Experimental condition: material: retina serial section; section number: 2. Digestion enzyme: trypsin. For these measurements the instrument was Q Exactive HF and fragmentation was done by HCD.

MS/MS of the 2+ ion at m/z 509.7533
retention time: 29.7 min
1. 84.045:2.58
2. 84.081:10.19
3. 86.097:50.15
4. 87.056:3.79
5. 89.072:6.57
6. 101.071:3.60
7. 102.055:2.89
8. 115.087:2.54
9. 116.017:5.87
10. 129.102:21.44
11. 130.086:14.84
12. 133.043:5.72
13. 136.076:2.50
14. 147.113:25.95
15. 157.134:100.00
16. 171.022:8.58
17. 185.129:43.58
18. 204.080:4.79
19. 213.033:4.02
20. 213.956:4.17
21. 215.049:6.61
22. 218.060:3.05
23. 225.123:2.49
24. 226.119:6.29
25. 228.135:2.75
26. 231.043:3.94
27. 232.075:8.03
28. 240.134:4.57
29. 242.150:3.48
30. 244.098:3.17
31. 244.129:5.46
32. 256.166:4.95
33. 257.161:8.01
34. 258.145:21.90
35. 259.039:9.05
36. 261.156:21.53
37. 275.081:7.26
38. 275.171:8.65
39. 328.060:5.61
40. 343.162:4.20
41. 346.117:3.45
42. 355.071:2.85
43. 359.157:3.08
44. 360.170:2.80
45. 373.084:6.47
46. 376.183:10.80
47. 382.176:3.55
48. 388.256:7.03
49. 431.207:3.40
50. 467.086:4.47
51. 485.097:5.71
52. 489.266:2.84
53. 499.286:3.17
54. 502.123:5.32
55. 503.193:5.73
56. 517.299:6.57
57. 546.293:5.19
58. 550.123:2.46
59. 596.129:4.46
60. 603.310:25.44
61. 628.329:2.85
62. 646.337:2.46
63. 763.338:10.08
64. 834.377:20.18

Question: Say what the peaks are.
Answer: 147.113 [y1 +K], 261.156 [y2 +N], 376.183 [y3 +D], 489.266 [y4 +L], 546.293 [y5 +G], 603.310 [y6 +G], 763.338 [y7 +C(cam)], 382.176 [y7^2+], 834.377 [y8 +A], 185.129 [b2 +AI], 256.166 [b3 +A], 129.102 [y1-H2O], 130.086 [y1-NH3], 244.129 [y2-NH3], 359.157 [y3-NH3], 157.134 [a2], 204.080 [int AC(cam)-CO], 218.060 [int C(cam)G], 228.135 [int GGL], 232.075 [int AC(cam)], 275.081 [int C(cam)GG], 343.162 [int LDN], 346.117 [int AC(cam)GG], 84.081 [imm(K-NH3)], 86.097 [imm(L/I)], 87.056 [imm(N)], 133.043 [imm(C(cam))]

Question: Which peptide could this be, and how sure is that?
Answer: AIAC(cam)GGLDNK (confidence 99%)

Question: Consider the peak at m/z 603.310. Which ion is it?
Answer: The peak at m/z 603.310 is assigned to y6, which represents the last 6 residues (GGLDNK), charge 1+.

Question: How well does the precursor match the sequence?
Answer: m/z (calc) = 509.7529; error = +0.7 ppm.